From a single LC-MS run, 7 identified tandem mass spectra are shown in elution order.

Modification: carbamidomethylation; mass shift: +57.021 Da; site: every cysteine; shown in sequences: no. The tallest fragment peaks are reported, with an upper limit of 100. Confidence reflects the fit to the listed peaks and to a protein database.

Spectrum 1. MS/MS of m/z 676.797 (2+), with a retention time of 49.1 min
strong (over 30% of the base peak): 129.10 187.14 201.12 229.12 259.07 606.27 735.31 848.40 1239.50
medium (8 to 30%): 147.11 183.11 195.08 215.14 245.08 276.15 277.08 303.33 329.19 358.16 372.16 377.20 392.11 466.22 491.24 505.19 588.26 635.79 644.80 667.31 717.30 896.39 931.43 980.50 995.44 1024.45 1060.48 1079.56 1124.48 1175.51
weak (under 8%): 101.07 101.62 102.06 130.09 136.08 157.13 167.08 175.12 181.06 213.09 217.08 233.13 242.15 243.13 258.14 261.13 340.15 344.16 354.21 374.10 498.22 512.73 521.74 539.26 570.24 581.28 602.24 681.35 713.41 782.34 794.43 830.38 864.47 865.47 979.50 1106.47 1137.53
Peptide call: LDEM[+15.9949]LEDNTEK 99%
Modifications: oxidation on M4
Theoretical neutral mass: 1351.5813 Da
Annotation: 147.11 y1, 276.15 y2, 377.20 y3, 491.24 y4, 606.27 y5, 735.31 y6, 848.40 y7, 995.44 y8, 498.22 y8++, 1124.48 y9, 1239.50 y10, 229.12 b2, 358.16 b3, 505.19 b4, 129.10 y1-H2O, 130.09 y1-NH3, 258.14 y2-H2O, 588.26 y5-H2O, 717.30 y6-H2O, 830.38 y7-H2O, 931.43 y8-CH4SO, 466.22 y8-CH4SO++, 1060.48 y9-CH4SO, 1106.47 y9-H2O, 1175.51 y10-CH4SO, 340.15 b3-H2O, 201.12 a2, 644.80 precursor-CH4SO++, 215.14 internal LE-CO, 217.08 internal DE-CO, 233.13 internal M[+15.9949]L-CO, 243.13 internal LE, 245.08 internal DE, 259.07 internal EM[+15.9949]-H2O, 261.13 internal M[+15.9949]L, 277.08 internal EM[+15.9949], 374.10 internal DEM[+15.9949]-H2O, 392.11 internal DEM[+15.9949], 102.06 imm E
Probable co-eluting peptide: KGSVDALVHDGPR, 2+, precursor 675.86. Ions: 175.12 y1, 329.19 y3, 581.28 y5, 864.47 y8, 979.50 y9

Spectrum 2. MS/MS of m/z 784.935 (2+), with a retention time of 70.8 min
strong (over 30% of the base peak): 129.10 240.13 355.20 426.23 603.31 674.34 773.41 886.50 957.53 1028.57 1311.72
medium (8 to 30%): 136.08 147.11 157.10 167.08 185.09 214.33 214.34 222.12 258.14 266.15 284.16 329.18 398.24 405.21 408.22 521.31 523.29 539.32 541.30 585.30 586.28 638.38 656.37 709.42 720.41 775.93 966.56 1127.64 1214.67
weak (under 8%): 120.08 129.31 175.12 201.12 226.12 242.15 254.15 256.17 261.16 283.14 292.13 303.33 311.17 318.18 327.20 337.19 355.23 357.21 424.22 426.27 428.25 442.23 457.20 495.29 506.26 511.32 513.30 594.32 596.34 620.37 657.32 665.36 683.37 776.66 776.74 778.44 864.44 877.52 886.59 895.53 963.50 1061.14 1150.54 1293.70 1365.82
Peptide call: EKPSVAAIVAPTSGNK 99%
Modifications: none
Theoretical neutral mass: 1567.8570 Da
Annotation: 147.11 y1, 261.16 y2, 318.18 y3, 405.21 y4, 506.26 y5, 603.31 y6, 674.34 y7, 773.41 y8, 886.50 y9, 957.53 y10, 1028.57 y11, 1127.64 y12, 1214.67 y13, 1311.72 y14, 656.37 y14++, 720.41 y15++, 258.14 b2, 355.20 b3, 442.23 b4, 541.30 b5, 683.37 b7, 895.53 b9, 966.56 b10, 129.10 y1-H2O, 585.30 y6-H2O, 586.28 y6-NH3, 657.32 y7-NH3, 1293.70 y14-H2O, 240.13 b2-H2O, 337.19 b3-H2O, 424.22 b4-H2O, 523.29 b5-H2O, 594.32 b6-H2O, 665.36 b7-H2O, 778.44 b8-H2O, 877.52 b9-H2O, 327.20 a3, 513.30 a5, 775.93 precursor-H2O++, 157.10 internal PS-CO, 167.08 internal PS-H2O, 185.09 internal PS, 242.15 internal VAA, 256.17 internal AAI, 266.15 internal PSV-H2O, 284.16 internal PSV, 329.18 internal SVAA, 355.23 internal VAAI, 426.23 internal PSVAA, 457.20 internal PTSGN, 539.32 internal PSVAAI

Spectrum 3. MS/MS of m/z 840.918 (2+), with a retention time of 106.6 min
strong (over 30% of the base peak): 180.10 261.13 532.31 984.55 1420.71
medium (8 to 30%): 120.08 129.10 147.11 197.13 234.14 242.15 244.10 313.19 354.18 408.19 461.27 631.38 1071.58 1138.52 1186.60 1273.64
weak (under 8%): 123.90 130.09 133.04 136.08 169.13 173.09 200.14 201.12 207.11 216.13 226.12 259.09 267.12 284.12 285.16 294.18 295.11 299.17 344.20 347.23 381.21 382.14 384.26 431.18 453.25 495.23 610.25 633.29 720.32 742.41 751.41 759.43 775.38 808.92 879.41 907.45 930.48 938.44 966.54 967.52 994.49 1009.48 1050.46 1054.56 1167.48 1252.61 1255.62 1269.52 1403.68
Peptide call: LM[+15.9949]FSDSPQQVANLSK 99%
Modifications: oxidation on M2
Theoretical neutral mass: 1679.8189 Da
Annotation: 147.11 y1, 234.14 y2, 347.23 y3, 461.27 y4, 532.31 y5, 631.38 y6, 759.43 y7, 984.55 y9, 1071.58 y10, 1186.60 y11, 1273.64 y12, 1420.71 y13, 261.13 b2, 408.19 b3, 495.23 b4, 610.25 b5, 1050.46 b9, 129.10 y1-H2O, 130.09 y1-NH3, 216.13 y2-H2O, 742.41 y7-NH3, 966.54 y9-H2O, 967.52 y9-NH3, 1054.56 y10-NH3, 1255.62 y12-H2O, 1403.68 y13-NH3, 197.13 b2-CH4SO, 344.20 b3-CH4SO, 633.29 b6-CH4SO, 808.92 precursor-CH4SO++, 201.12 internal LS, 226.12 internal PQ, 267.12 internal M[+15.9949]F-CO, 285.16 internal VAN, 295.11 internal M[+15.9949]F, 299.17 internal QVA, 354.18 internal PQQ, 382.14 internal M[+15.9949]FS, 453.25 internal PQQV, 120.08 imm F

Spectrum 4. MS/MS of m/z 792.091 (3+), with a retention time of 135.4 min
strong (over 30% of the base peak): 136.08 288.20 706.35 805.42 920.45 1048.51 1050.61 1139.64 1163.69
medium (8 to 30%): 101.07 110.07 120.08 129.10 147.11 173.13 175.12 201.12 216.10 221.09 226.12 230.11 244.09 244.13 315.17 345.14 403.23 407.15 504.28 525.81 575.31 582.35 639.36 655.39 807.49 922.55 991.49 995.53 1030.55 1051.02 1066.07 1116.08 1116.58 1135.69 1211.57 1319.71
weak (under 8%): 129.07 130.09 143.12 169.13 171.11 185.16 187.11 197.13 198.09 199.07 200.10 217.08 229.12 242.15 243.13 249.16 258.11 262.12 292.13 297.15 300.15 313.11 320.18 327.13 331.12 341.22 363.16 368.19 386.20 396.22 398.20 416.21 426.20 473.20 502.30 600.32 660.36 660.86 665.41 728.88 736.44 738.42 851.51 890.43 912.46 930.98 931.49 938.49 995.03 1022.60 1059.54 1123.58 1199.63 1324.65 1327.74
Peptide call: GSVAAIRPVAQLYGADVMATDLR 99%
Modifications: none
Theoretical neutral mass: 2373.2475 Da
Annotation: 175.12 y1, 288.20 y2, 403.23 y3, 504.28 y4, 575.31 y5, 706.35 y6, 805.42 y7, 920.45 y8, 991.49 y9, 1048.51 y10, 1211.57 y11, 1324.65 y12, 938.49 y17++, 995.03 y18++, 1030.55 y19++, 1066.07 y20++, 244.13 b3, 315.17 b4, 386.20 b5, 655.39 b7, 851.51 b9, 922.55 b10, 1050.61 b11, 525.81 b11++, 1163.69 b12, 582.35 b12++, 226.12 b3-H2O, 297.15 b4-H2O, 368.19 b5-H2O, 1022.60 a11, 1135.69 a12, 129.07 internal GA, 143.12 internal VA-CO, 169.13 internal PV-CO, 171.11 internal VA, 187.11 internal SV, 197.13 internal PV, 199.07 internal TD-H2O, 200.10 internal AQ, 201.12 internal DL-CO, 217.08 internal TD, 221.09 internal YG, 229.12 internal DL, 242.15 internal QL, 244.09 internal GAD, 292.13 internal YGA, 396.22 internal PVAQ, 407.15 internal YGAD, 101.07 imm Q, 136.08 imm Y, 995.53 y18++ isotope

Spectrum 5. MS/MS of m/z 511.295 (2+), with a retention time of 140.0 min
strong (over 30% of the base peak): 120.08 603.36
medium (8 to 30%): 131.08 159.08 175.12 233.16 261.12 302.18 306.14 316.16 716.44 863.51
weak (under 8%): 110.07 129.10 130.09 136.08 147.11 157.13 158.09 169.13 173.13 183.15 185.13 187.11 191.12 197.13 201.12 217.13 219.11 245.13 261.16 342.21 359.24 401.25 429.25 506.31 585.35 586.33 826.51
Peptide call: SAFLPFALR 99%
Modifications: none
Theoretical neutral mass: 1020.5757 Da
Annotation: 175.12 y1, 359.24 y3, 506.31 y4, 603.36 y5, 302.18 y5++, 716.44 y6, 863.51 y7, 159.08 b2, 306.14 b3, 158.09 y1-NH3, 342.21 y3-NH3, 586.33 y5-NH3, 131.08 a2, 157.13 internal AL-CO, 185.13 internal AL, 191.12 internal AF-CO, 217.13 internal PF-CO, 219.11 internal AF, 233.16 internal FL-CO, 245.13 internal PF, 261.16 internal FL, 316.16 internal PFA, 429.25 internal AFLP, 120.08 imm F

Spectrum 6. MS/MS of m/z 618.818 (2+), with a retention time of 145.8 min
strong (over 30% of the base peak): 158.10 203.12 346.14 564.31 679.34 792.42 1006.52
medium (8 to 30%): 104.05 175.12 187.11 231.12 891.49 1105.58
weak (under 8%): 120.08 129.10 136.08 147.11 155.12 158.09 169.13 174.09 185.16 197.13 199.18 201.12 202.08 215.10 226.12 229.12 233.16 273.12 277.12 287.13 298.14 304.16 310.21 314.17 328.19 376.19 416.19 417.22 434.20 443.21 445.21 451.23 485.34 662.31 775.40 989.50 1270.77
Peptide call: MVDVIDIFER 99%
Modifications: none
Theoretical neutral mass: 1235.6220 Da
Annotation: 175.12 y1, 304.16 y2, 451.23 y3, 564.31 y4, 679.34 y5, 792.42 y6, 891.49 y7, 1006.52 y8, 1105.58 y9, 231.12 b2, 346.14 b3, 445.21 b4, 158.09 y1-NH3, 287.13 y2-NH3, 434.20 y3-NH3, 662.31 y5-NH3, 775.40 y6-NH3, 989.50 y8-NH3, 203.12 a2, 417.22 a4, 187.11 internal VD-CO, 201.12 internal ID-CO, 215.10 internal VD, 229.12 internal ID, 277.12 internal FE, 314.17 internal VDV, 328.19 internal DVI, 376.19 internal DIF, 443.21 internal DVID, 104.05 imm M, 120.08 imm F

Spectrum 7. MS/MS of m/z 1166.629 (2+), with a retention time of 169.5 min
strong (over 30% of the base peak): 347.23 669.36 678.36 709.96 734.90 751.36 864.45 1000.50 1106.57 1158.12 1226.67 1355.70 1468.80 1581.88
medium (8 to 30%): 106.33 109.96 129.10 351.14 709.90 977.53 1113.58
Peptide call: ARQEAITTELIEIISGMESLK 90%
Modifications: none
Theoretical neutral mass: 2331.2356 Da
Annotation: 347.23 y3, 751.36 y7, 864.45 y8, 977.53 y9, 1106.57 y10, 669.36 b6, 1000.50 b9, 1113.58 b10, 1226.67 b11, 1355.70 b12, 678.36 b12++, 1468.80 b13, 734.90 b13++, 1581.88 b14, 129.10 y1-H2O, 1158.12 precursor-NH3++

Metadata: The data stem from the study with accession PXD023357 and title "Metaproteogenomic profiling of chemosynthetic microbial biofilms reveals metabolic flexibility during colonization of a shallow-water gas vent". Sample details: organism: microbial mat metagenome (Epsilon- and Gammaproteobacteria); material: filamentous microbial biofilm; setting: shallow-water marine gas vent, about 3 m depth; extract: total protein, Laemmli buffer and urea, in-gel trypsin digest; method: label-free nanoLC-MS/MS, C18, Q Exactive HF, data-dependent acquisition. The protein sample was treated with trypsin for digestion.